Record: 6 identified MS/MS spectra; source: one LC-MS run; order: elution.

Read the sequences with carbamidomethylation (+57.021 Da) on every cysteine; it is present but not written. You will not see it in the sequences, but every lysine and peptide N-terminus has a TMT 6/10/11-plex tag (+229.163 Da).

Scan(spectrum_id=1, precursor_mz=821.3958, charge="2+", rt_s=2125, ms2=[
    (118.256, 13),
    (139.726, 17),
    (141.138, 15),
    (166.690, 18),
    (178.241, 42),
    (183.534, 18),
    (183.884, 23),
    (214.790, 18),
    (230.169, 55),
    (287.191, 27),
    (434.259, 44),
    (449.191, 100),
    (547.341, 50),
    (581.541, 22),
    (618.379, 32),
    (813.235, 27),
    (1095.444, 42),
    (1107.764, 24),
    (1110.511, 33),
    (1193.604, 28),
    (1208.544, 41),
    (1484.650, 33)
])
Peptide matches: {"GFIASQGTSDGCGR": "strong"}
PTMs: only the fixed ones | Molecular formula: C64[13C]4H109N20[15N]O24S | Precursor mass error: -0.6 ppm | Intensity explained: 52% | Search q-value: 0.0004 | From protein: PH domain-containing protein (DEF6, A0ABI8A342)
Peak annotations:
whole tag 230.17
b1 287.19
b2 434.26
y4 449.19
b3 547.34
b4 618.38
y11 1095.44
b10 1193.60

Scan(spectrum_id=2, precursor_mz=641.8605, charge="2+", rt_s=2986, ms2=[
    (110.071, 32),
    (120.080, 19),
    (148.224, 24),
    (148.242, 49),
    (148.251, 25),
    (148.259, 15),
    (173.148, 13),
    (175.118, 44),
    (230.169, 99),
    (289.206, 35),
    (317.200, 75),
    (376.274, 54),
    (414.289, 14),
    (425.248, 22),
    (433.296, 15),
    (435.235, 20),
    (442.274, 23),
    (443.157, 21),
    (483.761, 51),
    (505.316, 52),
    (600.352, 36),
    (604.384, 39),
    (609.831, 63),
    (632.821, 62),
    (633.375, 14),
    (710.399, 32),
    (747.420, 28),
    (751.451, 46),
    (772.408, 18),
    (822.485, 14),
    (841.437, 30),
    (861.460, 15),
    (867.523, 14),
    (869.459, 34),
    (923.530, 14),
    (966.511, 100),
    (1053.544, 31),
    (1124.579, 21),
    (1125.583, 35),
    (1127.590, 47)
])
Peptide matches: {"SPPGAAMPGLR": "very strong"}
PTMs: only the fixed ones | Molecular formula: C53[13C]4H96N15[15N]O15S | Precursor mass error: -0.1 ppm | Intensity explained: 42% | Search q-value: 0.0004 | From protein: MARVEL domain-containing protein (CMTM3, A0ABI7W468)
Peak annotations:
y1 175.12
whole tag 230.17
a1 289.21
b1 317.20
y4-NH3 425.25
y9++ 435.24
y4 442.27
y10++ 483.76
b6 710.40
y8 772.41
b7 841.44
y9 869.46
y10 966.51

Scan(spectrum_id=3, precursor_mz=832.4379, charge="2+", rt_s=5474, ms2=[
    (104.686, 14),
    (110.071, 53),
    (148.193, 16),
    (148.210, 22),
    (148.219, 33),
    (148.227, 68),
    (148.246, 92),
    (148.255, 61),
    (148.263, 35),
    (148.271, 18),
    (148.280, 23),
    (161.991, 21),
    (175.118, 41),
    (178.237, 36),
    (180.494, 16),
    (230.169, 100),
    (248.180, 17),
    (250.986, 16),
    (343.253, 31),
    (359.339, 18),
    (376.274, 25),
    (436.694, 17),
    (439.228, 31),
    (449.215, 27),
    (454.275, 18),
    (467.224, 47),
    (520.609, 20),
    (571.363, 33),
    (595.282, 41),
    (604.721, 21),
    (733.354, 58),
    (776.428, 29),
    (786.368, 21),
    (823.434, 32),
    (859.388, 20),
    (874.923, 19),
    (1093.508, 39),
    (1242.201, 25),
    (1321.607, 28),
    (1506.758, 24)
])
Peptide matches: {"ILDDSDSNLSVTR": "strong"}
PTMs: only the fixed ones | Molecular formula: C66[13C]4H119N18[15N]O27 | Precursor mass error: -0.9 ppm | Intensity explained: 25% | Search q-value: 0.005 | From protein: RAN binding protein 2 (RANBP2, A0ABI7W1R7)
Peak annotations:
y1 175.12
whole tag 230.17
b1 343.25
b3 571.36
y7 776.43
parent-H2O++ 823.43
y10 1093.51
y12 1321.61

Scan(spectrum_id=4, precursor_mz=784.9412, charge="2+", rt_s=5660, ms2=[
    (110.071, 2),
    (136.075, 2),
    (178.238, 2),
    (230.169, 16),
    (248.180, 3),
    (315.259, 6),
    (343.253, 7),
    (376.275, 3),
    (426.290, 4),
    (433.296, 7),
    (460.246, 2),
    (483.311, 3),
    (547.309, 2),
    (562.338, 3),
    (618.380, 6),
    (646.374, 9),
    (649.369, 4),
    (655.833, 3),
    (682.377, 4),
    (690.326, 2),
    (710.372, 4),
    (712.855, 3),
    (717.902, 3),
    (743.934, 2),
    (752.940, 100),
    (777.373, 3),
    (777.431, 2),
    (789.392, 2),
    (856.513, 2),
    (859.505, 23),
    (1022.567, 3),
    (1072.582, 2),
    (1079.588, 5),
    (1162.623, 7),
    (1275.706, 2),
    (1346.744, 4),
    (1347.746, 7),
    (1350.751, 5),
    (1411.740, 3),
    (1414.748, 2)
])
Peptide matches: {"LM[+15.9949]GYPLSEGK": "very strong"}
PTMs: oxidation on M2 | Molecular formula: C65[13C]8H119N13[15N]2O20S | Precursor mass error: -0.5 ppm | Intensity explained: 79% | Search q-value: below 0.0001
Peak annotations:
imm Y 136.08
whole tag 230.17
a1 315.26
b1 343.25
y1 376.28
b2-CH4SO 426.29
y2 433.30
b3-CH4SO 483.31
b3 547.31
y3 562.34
b4-CH4SO 646.37
y4 649.37
a4 682.38
b4 710.37
parent-CH4SO++ 752.94
b6-CH4SO 856.51
y6 859.51
y7 1022.57
b8-CH4SO 1072.58
y8 1079.59
y9-CH4SO 1162.62

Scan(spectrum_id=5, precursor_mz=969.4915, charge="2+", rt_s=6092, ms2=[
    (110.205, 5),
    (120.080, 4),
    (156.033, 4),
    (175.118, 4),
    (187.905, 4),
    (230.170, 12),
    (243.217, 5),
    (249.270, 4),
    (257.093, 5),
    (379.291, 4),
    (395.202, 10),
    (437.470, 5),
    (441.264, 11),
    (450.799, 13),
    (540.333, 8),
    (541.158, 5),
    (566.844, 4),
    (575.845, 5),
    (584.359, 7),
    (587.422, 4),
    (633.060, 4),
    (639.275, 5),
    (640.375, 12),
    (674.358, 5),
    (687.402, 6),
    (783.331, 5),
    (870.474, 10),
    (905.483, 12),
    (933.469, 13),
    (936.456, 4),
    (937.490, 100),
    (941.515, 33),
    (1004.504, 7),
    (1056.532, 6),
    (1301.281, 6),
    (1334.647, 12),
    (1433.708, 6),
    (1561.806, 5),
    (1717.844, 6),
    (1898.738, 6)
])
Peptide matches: {"M[+15.9949]GAVFMDAPVSGGVGAAR": "strong"}
PTMs: oxidation on M1 | Molecular formula: C80[13C]4H137N22[15N]O25S2 | Precursor mass error: -0.9 ppm | Intensity explained: 63% | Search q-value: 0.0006 | From protein: 3-hydroxyisobutyrate dehydrogenase (HIBADH, A0ABI7XB76)
Peak annotations:
imm F 120.08
y1 175.12
whole tag 230.17
b3-CH4SO 441.26
b4-CH4SO 540.33
y8 674.36
b5-CH4SO 687.40
y10 870.47
b7-CH4SO 933.47
parent-CH4SO++ 937.49
y11 941.52
b8-CH4SO 1004.50
y12 1056.53
y14 1334.65
y15 1433.71
y17 1561.81

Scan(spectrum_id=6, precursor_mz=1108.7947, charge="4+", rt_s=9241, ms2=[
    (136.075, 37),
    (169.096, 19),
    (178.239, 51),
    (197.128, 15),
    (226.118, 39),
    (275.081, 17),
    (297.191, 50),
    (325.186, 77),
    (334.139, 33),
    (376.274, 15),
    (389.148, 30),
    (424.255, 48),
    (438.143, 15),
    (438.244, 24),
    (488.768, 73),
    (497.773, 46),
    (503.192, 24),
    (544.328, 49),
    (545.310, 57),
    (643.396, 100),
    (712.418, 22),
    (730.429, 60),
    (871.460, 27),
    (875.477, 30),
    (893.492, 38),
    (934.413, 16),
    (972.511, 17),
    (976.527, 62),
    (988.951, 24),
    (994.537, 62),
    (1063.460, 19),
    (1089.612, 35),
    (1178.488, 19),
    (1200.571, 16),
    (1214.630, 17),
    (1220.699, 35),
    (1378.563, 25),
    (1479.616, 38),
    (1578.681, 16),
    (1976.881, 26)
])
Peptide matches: {"ATAAVSYTLLYNCLDFPAGVVPVTTVTAEDEAQMEHYR": "strong"}
PTMs: only the fixed ones | Molecular formula: C194[13C]4H304N47[15N]O63S2 | Precursor mass error: -2.5 ppm | Intensity explained: 71% | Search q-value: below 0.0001 | From protein: fatty acid amide hydrolase (FAAH, A0ABI8A8D0)
Peak annotations:
imm Y 136.08
int PA 169.10
int VP 197.13
int PAG 226.12
int NC 275.08
int PAGV 325.19
int CLD 389.15
int PAGVV 424.26
int YNC 438.14
int NCLD 503.19
b4 544.33
b5 643.40
b6-H2O 712.42
b6 730.43
b7-H2O 875.48
b7 893.49
y7 934.41
b8-H2O 976.53
y17++ 988.95
b8 994.54
y8 1063.46
b9-H2O 1089.61
y9 1178.49
y22++ 1200.57
b10 1220.70
y11 1378.56
y12 1479.62
y13 1578.68
y17 1976.88

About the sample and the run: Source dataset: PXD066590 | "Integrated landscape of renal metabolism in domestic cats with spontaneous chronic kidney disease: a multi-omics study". Species: Felis catus. The sample: material: kidney cortex. The protease used was trypsin. What were the spectra measured on? Orbitrap Fusion Lumos.